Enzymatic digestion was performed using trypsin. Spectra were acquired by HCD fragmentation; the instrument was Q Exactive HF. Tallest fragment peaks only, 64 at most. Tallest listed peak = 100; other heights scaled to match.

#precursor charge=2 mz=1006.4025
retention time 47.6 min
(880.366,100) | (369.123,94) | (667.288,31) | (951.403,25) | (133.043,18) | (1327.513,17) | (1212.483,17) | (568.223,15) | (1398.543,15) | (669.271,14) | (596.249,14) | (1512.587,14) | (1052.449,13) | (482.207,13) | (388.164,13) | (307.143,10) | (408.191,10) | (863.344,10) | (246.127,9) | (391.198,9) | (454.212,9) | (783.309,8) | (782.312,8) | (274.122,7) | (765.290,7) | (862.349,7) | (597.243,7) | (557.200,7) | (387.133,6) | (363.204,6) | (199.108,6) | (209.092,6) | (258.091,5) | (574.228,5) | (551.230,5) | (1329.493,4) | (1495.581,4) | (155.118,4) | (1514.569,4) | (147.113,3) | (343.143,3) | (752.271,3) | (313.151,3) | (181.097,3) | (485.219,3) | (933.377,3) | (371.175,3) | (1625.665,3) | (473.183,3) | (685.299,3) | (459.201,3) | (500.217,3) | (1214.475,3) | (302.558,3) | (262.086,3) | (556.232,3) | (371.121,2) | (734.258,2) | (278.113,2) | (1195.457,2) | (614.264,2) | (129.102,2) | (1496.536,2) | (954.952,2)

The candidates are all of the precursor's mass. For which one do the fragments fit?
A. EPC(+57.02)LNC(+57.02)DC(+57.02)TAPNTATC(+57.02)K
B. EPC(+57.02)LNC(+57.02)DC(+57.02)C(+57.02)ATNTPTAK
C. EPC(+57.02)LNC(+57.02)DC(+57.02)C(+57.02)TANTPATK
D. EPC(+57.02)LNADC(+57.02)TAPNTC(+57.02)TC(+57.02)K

D. The matched b and y ions number 9 for A, 7 for B, 7 for C and 18 for D.

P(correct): 99%
Matched peaks: y1-H2O = 129.102, imm(C(cam)) = 133.043, y1 = 147.113, a2 = 199.108, b2-H2O = 209.092, internal-C(+57.02)L-CO = 246.127, internal-PC(+57.02) = 258.091, internal-C(+57.02)T = 262.086, internal-C(+57.02)L = 274.122, y2 = 307.143, internal-PNT = 313.151, b3-H2O = 369.123, internal-PC(+57.02)L = 371.175, b3 = 387.133, internal-C(+57.02)LN = 388.164, y3 = 408.191, internal-C(+57.02)LNA = 459.201, internal-PNTC(+57.02) = 473.183, b4-H2O = 482.207, internal-PC(+57.02)LN = 485.219, b4 = 500.217, y4 = 568.223, internal-PNTC(+57.02)T = 574.228, b5-H2O = 596.249, b5 = 614.264, b6-H2O = 667.288, y5 = 669.271, b6 = 685.299, internal-PNTC(+57.02)TC(+57.02) = 734.258, b7-H2O = 782.312, y6 = 783.309, y7-H2O = 862.349, y7-NH3 = 863.344, y7 = 880.366, y8 = 951.403, y9 = 1052.449, y10-NH3 = 1195.457, y10 = 1212.483, y11 = 1327.513, y12 = 1398.543, y13 = 1512.587, y14 = 1625.665